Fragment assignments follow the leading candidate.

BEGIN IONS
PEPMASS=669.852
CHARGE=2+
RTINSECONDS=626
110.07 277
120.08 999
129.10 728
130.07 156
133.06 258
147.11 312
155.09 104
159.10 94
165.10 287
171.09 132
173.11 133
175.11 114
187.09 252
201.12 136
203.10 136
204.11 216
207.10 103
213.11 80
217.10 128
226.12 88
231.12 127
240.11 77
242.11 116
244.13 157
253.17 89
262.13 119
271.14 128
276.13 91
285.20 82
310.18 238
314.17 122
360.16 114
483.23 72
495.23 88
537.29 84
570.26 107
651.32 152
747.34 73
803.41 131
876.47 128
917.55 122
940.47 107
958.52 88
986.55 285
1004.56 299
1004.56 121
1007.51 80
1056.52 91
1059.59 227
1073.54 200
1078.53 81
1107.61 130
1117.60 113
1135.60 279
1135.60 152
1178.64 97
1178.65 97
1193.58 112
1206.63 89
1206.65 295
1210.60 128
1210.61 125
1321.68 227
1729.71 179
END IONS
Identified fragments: y(1)+ 133.06; y(9)+ 958.52; y(10)+ 1073.54; y(11)+ 1210.60; b(4)+ 537.29; b(8)+ 917.55; b(9)+ 1004.56; b(10)+ 1135.60; b(11)+ 1206.65; y(10)-NH3+ 1056.52; y(11)-NH3+ 1193.58; b(9)-H2O+ 986.55; b(10)-H2O+ 1117.60; a(10)+ 1107.61; a(11)+ 1178.65; immonium H 110.07
Ranked matches: {"KHDRPGLLSMAN": "99%"}
Mods: none
Monoisotopic mass: 1337.6874 Da
Intensity explained: 24%
Cleavages seen: 8 of 11
Neutral mass: 1337.689 Da
Order not fixed by the main ion series: P5-L8

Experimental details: Protease used: trypsin.